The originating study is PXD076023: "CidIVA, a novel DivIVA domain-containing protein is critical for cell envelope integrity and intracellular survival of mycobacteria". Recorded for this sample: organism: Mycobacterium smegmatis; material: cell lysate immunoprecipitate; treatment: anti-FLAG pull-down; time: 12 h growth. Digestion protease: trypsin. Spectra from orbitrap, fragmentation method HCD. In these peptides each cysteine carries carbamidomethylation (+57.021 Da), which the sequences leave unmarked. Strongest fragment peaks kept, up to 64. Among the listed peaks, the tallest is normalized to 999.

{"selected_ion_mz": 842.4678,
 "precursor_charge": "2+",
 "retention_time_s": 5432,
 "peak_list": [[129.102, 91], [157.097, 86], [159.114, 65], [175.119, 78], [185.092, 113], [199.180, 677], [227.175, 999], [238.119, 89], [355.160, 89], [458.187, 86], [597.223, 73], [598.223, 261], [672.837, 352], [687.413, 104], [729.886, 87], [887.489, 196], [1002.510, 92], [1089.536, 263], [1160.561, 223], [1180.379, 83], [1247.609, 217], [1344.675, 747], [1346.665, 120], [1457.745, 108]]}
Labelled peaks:
mz,ion
157.097,int. PS-CO
175.119,y1
185.092,int. PS
199.180,a2
227.175,b2
458.187,int. PSASD
672.837,y13++
687.413,y6
887.489,y8
1002.510,y9
1089.536,y10
1160.561,y11
1247.609,y12
1344.675,y13
1457.745,y14
Match: LLLPSASDAESALLQR 99%
Modifications: none; Intensity explained: 82%; Observed mass: 1682.921 Da; Order taken from the database: A9-E10, S11-Q15